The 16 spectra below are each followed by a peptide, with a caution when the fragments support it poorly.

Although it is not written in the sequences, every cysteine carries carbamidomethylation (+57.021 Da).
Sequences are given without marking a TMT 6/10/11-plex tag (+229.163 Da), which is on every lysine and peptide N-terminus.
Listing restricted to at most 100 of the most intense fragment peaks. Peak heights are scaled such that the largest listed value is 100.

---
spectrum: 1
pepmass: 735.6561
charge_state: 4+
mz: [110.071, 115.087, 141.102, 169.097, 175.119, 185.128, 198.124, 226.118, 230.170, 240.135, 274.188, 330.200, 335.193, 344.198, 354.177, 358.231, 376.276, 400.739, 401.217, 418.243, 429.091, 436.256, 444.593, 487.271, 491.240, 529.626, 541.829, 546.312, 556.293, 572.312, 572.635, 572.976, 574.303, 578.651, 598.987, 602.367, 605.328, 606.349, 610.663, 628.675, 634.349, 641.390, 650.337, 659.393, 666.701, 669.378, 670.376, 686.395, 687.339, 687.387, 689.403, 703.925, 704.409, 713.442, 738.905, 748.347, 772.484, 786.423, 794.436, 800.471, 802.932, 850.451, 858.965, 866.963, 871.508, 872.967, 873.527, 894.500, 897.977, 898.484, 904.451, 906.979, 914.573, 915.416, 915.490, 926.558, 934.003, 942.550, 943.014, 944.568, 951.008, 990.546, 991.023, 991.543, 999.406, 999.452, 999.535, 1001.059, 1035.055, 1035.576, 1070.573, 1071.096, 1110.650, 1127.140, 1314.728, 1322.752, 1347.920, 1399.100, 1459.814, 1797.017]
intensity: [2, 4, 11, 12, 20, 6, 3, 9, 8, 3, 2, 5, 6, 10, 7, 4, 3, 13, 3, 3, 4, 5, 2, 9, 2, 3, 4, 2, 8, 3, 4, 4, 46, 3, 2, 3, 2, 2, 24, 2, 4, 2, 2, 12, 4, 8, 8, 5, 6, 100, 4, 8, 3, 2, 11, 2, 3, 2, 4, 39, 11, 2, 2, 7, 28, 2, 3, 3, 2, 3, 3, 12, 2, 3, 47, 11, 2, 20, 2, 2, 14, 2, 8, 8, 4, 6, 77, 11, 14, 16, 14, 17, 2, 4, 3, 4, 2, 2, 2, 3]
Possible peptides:
1. GAESILAAPAPQQHQERPGAVAIGSVR	very strong
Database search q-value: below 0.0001
Fragment ions:
- 110.071: imm H
- 141.102: internal-AP-CO
- 169.097: internal-AP
- 175.119: y1
- 185.128: internal-LA
- 198.124: internal-PQ-CO
- 226.118: internal-PQ
- 230.170: cleaved tag
- 240.135: internal-AAP
- 274.188: y2
- 354.177: internal-PQQ
- 358.231: b2
- 401.217: y4-NH3
- 418.243: y4
- 487.271: b3
- 491.240: internal-PQQH
- 541.829: y11^2
- 546.312: a4
- 556.293: b4-H2O
- 574.303: b4
- 602.367: y6
- 606.349: y12^2
- 610.663: y17^3
- 659.393: a5
- 669.378: b5-H2O
- 670.376: y13^2
- 687.387: b5
- 738.905: y14^2
- 800.471: b6
- 802.932: y15^2
- 866.963: y16^2
- 871.508: b7
- 906.979: y17-NH3^2
- 915.490: y17^2
- 942.550: b8
- 951.008: y18^2
- 991.023: y19-NH3^2
- 999.535: y19^2
- 1035.055: y20^2
- 1070.573: y21^2

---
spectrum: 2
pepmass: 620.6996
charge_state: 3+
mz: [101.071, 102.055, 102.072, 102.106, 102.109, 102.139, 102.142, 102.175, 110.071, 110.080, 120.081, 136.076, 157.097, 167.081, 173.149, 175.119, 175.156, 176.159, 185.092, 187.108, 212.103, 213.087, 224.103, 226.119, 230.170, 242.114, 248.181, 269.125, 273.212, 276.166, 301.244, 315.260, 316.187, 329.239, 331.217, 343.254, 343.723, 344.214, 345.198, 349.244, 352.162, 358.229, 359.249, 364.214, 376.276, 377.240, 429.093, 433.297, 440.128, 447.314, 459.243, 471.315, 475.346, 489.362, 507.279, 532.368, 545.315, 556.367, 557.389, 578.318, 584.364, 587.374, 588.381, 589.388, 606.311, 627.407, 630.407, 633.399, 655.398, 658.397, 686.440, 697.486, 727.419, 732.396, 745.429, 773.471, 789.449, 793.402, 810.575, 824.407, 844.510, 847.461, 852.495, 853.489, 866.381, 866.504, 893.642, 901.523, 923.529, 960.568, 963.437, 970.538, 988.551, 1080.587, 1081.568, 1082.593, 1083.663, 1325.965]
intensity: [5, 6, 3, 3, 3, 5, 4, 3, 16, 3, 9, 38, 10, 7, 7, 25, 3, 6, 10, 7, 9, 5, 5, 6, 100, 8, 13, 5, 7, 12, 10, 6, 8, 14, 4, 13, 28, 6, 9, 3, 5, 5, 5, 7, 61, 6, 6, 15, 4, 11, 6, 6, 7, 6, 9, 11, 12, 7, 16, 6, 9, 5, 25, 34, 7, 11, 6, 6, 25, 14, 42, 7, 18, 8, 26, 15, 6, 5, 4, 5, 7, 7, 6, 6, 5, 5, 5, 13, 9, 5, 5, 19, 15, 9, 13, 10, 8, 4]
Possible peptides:
1. VESISVGSVSPGGVK	very strong
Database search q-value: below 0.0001
Fragment ions:
- 102.055: imm E
- 212.103: internal-PGG
- 224.103: internal-SPG-H2O
- 230.170: cleaved tag
- 242.114: internal-SPG
- 301.244: a1
- 329.239: b1
- 343.723: y5^2
- 359.249: y1-NH3
- 376.276: y1
- 475.346: y2
- 532.368: y3
- 545.315: b3
- 589.388: y4
- 630.407: a4
- 658.397: b4
- 686.440: y5
- 727.419: b5-H2O
- 745.429: b5
- 773.471: y6
- 901.523: b7
- 970.538: b8-H2O
- 988.551: b8

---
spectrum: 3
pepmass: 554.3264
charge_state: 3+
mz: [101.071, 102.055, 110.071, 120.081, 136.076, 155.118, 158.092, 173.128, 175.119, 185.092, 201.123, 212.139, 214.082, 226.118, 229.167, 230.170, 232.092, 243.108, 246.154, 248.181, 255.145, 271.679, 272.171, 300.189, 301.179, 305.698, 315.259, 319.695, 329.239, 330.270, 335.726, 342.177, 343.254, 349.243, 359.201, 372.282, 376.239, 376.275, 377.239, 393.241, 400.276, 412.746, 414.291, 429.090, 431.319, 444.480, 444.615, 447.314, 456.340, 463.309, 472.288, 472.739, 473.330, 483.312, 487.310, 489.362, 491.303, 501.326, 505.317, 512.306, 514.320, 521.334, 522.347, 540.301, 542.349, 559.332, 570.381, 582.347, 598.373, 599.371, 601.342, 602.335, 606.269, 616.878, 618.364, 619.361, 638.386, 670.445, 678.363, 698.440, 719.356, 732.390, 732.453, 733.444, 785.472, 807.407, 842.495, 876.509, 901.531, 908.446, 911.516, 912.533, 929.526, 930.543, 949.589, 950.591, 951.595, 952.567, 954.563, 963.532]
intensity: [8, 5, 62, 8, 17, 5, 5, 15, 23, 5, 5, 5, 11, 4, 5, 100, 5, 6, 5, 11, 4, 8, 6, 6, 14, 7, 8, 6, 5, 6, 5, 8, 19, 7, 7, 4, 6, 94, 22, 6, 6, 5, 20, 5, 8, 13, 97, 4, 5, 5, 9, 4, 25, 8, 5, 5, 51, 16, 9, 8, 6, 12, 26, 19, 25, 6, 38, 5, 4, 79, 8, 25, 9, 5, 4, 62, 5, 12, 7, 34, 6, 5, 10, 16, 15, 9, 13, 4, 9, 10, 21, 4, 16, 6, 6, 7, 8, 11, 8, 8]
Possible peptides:
1. IAQGVSGSIQDK	very strong
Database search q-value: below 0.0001
Fragment ions:
- 101.071: imm Q
- 214.082: internal-SGS-H2O
- 230.170: cleaved tag
- 232.092: internal-SGS
- 246.154: y2^2
- 301.179: y3-H2O^2
- 315.259: a1
- 343.254: b1
- 376.275: y1
- 414.291: b2
- 491.303: y2
- 542.349: b3
- 582.347: b4-NH3
- 599.371: b4
- 602.335: y3-NH3
- 619.361: y3
- 670.445: a5
- 698.440: b5
- 732.453: y4
- 785.472: b6
- 842.495: b7
- 901.531: a8
- 911.516: b8-H2O
- 929.526: b8
- 963.532: y7

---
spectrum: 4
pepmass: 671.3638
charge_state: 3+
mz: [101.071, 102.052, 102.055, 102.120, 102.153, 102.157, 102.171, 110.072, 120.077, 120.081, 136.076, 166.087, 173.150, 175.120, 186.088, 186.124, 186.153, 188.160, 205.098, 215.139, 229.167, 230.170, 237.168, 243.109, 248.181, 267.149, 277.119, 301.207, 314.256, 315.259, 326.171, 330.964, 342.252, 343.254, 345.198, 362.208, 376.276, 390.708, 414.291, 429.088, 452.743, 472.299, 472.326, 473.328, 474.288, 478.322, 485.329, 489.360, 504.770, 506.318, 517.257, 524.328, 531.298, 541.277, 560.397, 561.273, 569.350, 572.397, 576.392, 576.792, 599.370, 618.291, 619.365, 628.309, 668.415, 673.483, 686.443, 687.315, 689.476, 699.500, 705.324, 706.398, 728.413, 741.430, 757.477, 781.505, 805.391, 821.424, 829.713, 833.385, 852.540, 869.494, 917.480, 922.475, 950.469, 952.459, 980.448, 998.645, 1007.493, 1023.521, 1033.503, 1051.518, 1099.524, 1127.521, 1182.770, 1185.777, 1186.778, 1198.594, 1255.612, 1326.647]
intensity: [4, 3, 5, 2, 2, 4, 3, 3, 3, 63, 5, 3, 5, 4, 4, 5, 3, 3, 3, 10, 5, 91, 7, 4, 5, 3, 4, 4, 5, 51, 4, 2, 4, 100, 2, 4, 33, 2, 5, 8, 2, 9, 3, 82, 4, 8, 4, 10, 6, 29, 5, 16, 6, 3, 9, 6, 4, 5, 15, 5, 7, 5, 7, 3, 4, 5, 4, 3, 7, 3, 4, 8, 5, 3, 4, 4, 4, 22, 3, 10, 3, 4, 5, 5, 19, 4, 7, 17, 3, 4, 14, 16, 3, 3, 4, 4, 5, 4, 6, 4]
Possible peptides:
1. LEFSDETFGANVPK	very strong
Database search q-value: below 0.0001
Fragment ions:
- 102.055: imm E
- 120.081: imm F
- 186.088: internal-AN
- 205.098: internal-FG
- 230.170: cleaved tag
- 237.168: y2^2
- 243.109: internal-GAN
- 277.119: internal-EF
- 315.259: a1
- 343.254: b1
- 376.276: y1
- 472.299: b2
- 473.328: y2
- 572.397: y3
- 619.365: b3
- 686.443: y4
- 706.398: b4
- 757.477: y5
- 821.424: b5
- 922.475: a6
- 950.469: b6
- 1023.521: a7
- 1033.503: b7-H2O
- 1051.518: b7
- 1198.594: b8
- 1255.612: b9
- 1326.647: b10

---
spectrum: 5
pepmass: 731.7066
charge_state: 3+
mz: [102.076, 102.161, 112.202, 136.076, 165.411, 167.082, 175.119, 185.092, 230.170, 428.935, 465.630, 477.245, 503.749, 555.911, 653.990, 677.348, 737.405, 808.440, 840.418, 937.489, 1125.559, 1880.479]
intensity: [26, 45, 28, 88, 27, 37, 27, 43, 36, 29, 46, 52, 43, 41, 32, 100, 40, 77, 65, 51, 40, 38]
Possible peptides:
1. FAGGDYTTTLEAFISASGR	strong
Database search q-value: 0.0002
Fragment ions:
- 136.076: imm Y
- 175.119: y1
- 477.245: y5
- 677.348: b5
- 737.405: y7
- 808.440: y8
- 840.418: b6
- 937.489: y9
- 1125.559: b9-H2O

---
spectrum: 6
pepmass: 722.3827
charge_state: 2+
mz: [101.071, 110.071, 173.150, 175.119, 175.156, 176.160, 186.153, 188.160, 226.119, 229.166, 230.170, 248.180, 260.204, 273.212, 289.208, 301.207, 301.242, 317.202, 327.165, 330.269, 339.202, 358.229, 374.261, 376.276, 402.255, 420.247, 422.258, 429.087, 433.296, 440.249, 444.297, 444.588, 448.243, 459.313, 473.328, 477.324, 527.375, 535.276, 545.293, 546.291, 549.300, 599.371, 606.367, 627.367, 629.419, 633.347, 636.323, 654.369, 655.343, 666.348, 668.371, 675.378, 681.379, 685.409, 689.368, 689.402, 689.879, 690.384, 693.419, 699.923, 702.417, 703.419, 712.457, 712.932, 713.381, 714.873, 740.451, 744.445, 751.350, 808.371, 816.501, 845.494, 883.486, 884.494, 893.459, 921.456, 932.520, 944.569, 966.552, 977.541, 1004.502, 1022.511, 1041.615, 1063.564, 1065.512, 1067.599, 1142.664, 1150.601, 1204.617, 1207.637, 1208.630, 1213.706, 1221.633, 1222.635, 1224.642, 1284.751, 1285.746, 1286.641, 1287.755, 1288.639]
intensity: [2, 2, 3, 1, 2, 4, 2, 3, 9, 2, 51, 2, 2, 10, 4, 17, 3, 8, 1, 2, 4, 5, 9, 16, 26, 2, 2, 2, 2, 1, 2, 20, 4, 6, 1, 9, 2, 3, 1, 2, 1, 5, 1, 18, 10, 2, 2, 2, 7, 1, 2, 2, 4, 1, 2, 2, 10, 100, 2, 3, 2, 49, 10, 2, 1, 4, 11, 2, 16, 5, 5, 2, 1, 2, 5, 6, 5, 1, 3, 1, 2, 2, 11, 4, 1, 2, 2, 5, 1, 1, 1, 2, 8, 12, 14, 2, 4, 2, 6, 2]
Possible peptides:
1. SMSTDGLM[Oxidation]K	strong
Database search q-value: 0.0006
Fragment ions:
- 230.170: cleaved tag
- 289.208: a1
- 317.202: b1
- 376.276: y1
- 420.247: a2
- 448.243: b2
- 459.313: y2-CH4SO
- 535.276: b3
- 629.419: y4-CH4SO
- 636.323: b4
- 690.384: precursor-CH4SO^2
- 693.419: y4
- 713.381: precursor-H2O^2
- 744.445: y5-CH4SO
- 751.350: b5
- 808.371: b6
- 845.494: y6-CH4SO
- 893.459: a7
- 921.456: b7
- 932.520: y7-CH4SO
- 1063.564: y8-CH4SO

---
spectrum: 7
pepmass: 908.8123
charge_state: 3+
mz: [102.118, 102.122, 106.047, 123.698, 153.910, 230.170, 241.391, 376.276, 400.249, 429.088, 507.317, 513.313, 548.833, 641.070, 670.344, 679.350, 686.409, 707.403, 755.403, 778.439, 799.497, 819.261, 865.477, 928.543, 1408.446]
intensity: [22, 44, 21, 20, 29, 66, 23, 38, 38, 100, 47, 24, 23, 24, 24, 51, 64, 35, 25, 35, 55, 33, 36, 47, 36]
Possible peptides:
1. GQATVLEEDQGLFEISAAEMK	strong
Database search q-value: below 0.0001
Fragment ions:
- 376.276: y1
- 507.317: y2
- 686.409: b5
- 707.403: y4
- 778.439: y5
- 799.497: b6
- 865.477: y6
- 928.543: b7

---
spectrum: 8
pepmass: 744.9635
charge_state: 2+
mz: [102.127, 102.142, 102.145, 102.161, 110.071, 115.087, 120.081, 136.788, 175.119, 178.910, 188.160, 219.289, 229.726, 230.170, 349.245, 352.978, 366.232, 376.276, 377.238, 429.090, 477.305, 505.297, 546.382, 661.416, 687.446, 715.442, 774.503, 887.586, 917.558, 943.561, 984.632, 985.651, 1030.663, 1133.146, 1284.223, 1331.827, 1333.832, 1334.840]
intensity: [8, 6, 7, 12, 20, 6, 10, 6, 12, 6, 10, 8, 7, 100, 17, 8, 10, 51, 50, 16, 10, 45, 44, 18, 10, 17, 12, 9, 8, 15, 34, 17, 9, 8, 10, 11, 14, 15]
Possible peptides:
1. FQPLLDGLK	very strong
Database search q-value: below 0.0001
Fragment ions:
- 120.081: imm F
- 230.170: cleaved tag
- 349.245: a1
- 376.276: y1
- 377.238: b1
- 477.305: a2
- 505.297: b2
- 546.382: y3
- 661.416: y4
- 687.446: a4
- 715.442: b4
- 774.503: y5
- 887.586: y6
- 943.561: b6
- 984.632: y7

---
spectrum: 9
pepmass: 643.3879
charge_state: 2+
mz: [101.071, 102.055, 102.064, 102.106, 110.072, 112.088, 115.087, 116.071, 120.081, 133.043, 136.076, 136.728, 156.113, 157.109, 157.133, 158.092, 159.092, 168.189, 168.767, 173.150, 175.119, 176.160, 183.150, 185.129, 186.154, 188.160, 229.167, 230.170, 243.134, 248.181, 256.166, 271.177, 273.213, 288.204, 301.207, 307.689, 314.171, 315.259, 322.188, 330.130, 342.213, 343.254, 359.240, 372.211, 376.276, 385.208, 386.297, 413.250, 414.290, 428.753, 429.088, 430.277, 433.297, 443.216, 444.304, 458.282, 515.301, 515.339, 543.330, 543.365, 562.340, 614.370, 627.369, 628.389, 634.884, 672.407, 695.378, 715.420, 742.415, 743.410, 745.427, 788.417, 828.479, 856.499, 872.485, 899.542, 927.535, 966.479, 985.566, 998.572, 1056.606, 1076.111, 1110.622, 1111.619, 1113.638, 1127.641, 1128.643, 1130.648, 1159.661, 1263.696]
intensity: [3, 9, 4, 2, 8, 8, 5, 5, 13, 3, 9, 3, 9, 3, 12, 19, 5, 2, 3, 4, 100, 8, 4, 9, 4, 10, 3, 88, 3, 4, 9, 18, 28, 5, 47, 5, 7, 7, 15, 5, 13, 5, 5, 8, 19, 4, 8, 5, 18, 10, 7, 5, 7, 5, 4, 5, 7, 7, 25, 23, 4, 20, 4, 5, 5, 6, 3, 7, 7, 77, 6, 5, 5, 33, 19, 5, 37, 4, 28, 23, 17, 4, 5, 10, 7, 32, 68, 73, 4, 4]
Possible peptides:
1. ALEAELAALR	very strong
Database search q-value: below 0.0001
Fragment ions:
- 102.055: imm E
- 112.088: imm R-NH3
- 157.109: y1-H2O
- 157.133: internal-LA-CO
- 158.092: y1-NH3
- 175.119: y1
- 185.129: internal-LA
- 230.170: cleaved tag
- 243.134: internal-LE
- 256.166: internal-LAA
- 271.177: y2-NH3
- 273.213: a1
- 288.204: y2
- 301.207: b1
- 314.171: internal-LEA
- 330.130: internal-EAE
- 342.213: y3-NH3
- 359.240: y3
- 385.208: internal-AELA
- 386.297: a2
- 413.250: y4-NH3
- 414.290: b2
- 430.277: y4
- 443.216: internal-LEAE
- 515.339: a3
- 543.330: b3
- 543.365: y5
- 614.370: b4
- 672.407: y6
- 715.420: a5
- 743.410: b5
- 856.499: b6
- 872.485: y8
- 899.542: a7
- 927.535: b7
- 985.566: y9
- 998.572: b8

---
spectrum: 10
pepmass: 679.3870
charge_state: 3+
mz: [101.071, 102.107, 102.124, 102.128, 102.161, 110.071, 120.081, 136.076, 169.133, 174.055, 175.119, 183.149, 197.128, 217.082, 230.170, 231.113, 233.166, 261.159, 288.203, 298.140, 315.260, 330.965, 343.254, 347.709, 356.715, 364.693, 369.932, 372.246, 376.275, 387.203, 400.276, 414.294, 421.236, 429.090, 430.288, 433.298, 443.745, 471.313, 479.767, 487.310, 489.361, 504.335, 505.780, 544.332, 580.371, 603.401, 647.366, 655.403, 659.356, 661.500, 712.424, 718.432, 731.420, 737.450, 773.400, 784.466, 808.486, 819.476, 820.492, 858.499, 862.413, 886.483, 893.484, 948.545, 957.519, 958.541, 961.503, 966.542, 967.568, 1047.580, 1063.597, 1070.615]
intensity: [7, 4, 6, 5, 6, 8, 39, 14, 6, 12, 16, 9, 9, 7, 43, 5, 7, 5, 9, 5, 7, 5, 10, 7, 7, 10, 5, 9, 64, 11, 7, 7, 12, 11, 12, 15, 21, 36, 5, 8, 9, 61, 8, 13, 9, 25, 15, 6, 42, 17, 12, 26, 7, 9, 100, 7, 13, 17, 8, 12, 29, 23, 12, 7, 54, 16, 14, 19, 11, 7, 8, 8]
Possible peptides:
1. SINDNIAIFTDVQK	very strong
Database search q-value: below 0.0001
Fragment ions:
- 101.071: imm Q
- 120.081: imm F
- 217.082: internal-TD
- 230.170: cleaved tag
- 233.166: internal-IF-CO
- 261.159: internal-IF
- 376.275: y1
- 430.288: b2
- 487.310: y2-NH3
- 504.335: y2
- 544.332: b3
- 603.401: y3
- 659.356: b4
- 718.432: y4
- 773.400: b5
- 819.476: y5
- 886.483: b6
- 948.545: y6-H2O
- 957.519: b7
- 966.542: y6
- 1070.615: b8

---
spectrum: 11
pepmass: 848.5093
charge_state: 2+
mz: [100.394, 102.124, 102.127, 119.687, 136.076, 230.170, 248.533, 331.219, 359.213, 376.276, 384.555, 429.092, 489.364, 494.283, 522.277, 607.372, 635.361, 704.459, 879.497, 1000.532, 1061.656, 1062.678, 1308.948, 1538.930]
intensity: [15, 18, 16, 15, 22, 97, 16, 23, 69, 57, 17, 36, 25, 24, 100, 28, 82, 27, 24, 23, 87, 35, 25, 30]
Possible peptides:
1. EYLPFLNTLK	very strong
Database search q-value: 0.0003
Fragment ions:
- 136.076: imm Y
- 230.170: cleaved tag
- 331.219: a1
- 359.213: b1
- 376.276: y1
- 489.364: y2
- 494.283: a2
- 522.277: b2
- 607.372: a3
- 635.361: b3
- 1061.656: y7

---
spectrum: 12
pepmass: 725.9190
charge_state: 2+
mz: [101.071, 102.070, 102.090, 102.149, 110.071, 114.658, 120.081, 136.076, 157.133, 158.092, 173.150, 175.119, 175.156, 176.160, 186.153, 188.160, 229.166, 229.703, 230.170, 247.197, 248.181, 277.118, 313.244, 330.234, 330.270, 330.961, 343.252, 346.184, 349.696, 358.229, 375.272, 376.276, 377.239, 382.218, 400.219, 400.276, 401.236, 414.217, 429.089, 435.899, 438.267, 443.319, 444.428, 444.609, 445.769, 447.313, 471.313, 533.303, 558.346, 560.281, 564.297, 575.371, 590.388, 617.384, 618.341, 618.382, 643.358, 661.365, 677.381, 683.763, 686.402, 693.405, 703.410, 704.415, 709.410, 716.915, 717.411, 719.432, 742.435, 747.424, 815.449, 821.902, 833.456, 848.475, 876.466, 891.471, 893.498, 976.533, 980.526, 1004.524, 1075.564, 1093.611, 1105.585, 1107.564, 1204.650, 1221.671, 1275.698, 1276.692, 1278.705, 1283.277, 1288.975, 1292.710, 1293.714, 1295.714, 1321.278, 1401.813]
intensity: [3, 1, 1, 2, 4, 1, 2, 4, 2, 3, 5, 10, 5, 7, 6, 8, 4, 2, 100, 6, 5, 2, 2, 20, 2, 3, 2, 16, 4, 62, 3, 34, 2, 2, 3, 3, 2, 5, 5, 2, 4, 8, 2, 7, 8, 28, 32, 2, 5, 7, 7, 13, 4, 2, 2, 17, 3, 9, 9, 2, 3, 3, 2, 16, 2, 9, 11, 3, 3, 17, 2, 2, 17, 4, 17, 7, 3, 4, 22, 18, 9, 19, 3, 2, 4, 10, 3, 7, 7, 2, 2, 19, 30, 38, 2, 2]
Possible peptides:
1. QLFEEQAK	very strong
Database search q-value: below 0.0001
Fragment ions:
- 101.071: imm Q
- 120.081: imm F
- 230.170: cleaved tag
- 277.118: internal-FE
- 330.234: a1
- 358.229: b1
- 376.276: y1
- 443.319: a2
- 447.313: y2
- 471.313: b2
- 558.346: y3-NH3
- 575.371: y3
- 590.388: a3
- 618.382: b3
- 686.402: y4-H2O
- 704.415: y4
- 716.915: precursor-H2O^2
- 717.411: precursor-NH3^2
- 719.432: a4
- 747.424: b4
- 815.449: y5-H2O
- 833.456: y5
- 848.475: a5
- 876.466: b5
- 976.533: a6
- 980.526: y6
- 1004.524: b6
- 1075.564: b7
- 1093.611: y7

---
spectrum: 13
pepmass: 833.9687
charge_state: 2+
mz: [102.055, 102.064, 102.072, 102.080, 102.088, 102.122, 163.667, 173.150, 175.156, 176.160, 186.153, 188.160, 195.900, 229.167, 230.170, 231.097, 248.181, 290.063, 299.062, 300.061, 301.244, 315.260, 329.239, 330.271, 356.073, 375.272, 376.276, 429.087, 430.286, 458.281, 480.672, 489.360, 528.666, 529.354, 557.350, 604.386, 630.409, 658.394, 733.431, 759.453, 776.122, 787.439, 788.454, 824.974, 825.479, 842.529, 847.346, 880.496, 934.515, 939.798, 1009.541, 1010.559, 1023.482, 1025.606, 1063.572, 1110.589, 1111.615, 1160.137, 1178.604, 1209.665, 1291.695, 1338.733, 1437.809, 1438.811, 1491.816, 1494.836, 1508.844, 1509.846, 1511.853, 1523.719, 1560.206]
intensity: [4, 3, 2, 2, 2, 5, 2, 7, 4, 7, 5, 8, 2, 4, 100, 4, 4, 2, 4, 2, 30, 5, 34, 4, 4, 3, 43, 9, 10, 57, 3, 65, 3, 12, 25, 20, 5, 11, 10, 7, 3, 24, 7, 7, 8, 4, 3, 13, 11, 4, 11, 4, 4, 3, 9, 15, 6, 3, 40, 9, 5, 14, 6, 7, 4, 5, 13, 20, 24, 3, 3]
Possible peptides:
1. VEVTEFEDIK	very strong
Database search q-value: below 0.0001
Fragment ions:
- 102.055: imm E
- 230.170: cleaved tag
- 231.097: internal-TE
- 301.244: a1
- 329.239: b1
- 376.276: y1
- 430.286: a2
- 458.281: b2
- 489.360: y2
- 529.354: a3
- 557.350: b3
- 604.386: y3
- 658.394: b4
- 733.431: y4
- 787.439: b5
- 880.496: y5
- 934.515: b6
- 1009.541: y6
- 1110.589: y7
- 1209.665: y8

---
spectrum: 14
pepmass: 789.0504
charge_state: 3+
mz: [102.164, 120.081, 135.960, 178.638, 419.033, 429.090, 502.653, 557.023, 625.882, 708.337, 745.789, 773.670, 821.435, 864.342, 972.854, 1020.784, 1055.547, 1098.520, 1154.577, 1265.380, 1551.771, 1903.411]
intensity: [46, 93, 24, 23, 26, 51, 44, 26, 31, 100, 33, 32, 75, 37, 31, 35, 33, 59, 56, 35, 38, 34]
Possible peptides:
1. YAEDIFGEICTQASAFASR	weak
Fragment ions:
- 120.081: imm F
- 708.337: b4
- 821.435: b5
- 1098.520: y10
- 1154.577: b8

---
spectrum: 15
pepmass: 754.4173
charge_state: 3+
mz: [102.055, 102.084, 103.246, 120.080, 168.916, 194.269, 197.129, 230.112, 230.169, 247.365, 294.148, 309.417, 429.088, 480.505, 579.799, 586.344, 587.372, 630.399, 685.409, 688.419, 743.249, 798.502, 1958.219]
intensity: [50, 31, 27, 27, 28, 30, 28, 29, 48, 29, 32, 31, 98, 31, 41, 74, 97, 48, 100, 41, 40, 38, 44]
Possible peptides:
1. ELNVITETQCTLGLTALR	weak
Fragment ions:
- 102.055: imm E
- 230.169: cleaved tag
- 586.344: b3
- 630.399: y6
- 685.409: b4
- 798.502: b5

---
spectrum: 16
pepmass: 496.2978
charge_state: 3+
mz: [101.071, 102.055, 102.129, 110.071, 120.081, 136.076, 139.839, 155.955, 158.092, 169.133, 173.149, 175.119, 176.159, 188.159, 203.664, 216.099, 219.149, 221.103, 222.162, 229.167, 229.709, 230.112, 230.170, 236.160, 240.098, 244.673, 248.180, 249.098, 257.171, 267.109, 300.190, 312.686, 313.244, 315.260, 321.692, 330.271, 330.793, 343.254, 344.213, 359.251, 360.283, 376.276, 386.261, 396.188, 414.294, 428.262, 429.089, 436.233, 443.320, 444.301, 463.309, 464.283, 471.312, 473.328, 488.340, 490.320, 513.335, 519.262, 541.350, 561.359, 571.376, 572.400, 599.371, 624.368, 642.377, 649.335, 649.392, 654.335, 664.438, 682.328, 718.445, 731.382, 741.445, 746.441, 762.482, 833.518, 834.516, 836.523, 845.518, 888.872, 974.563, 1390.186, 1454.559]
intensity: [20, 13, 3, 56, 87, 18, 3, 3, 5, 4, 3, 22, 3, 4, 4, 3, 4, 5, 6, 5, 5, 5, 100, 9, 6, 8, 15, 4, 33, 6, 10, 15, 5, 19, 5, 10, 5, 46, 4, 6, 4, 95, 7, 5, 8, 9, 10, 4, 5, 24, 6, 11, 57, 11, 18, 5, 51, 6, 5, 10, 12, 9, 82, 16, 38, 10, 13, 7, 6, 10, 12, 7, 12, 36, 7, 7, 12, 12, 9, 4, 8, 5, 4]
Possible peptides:
1. LQQFVEHK	very strong
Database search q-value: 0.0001
Fragment ions:
- 101.071: imm Q
- 102.055: imm E
- 110.071: imm H
- 120.081: imm F
- 230.170: cleaved tag
- 249.098: internal-EH-H2O
- 257.171: y2^2
- 267.109: internal-EH
- 312.686: y3-H2O^2
- 315.260: a1
- 321.692: y3^2
- 343.254: b1
- 359.251: y1-NH3
- 376.276: y1
- 443.320: a2
- 471.312: b2
- 513.335: y2
- 571.376: a3
- 599.371: b3
- 624.368: y3-H2O
- 642.377: y3
- 718.445: a4
- 741.445: y4
- 746.441: b4

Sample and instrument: Origin (species): Rattus norvegicus. The study asks how glucose stimulation changes protein phosphorylation and kinase activity over time in insulin-secreting rat beta-cells. INS-1E cells were exposed to high glucose (16.7 mM) or kept at low glucose (2.5 mM) for 5, 30 and 60 min. Samples were TMT10plex-multiplexed, so each run holds several conditions, and both phospho-enriched and non-enriched fractions were analysed. RIPA lysis, TCEP reduction, iodoacetamide alkylation, methanol/chloroform precipitation, trypsin/LysC digestion, TMT10plex labelling and pooling, TiO2 phosphopeptide enrichment; nano RP-LC MS/MS on an LTQ Orbitrap Elite with C18 PepMap columns. Peptides were produced with trypsin as the protease. Instrument = LTQ Orbitrap Elite.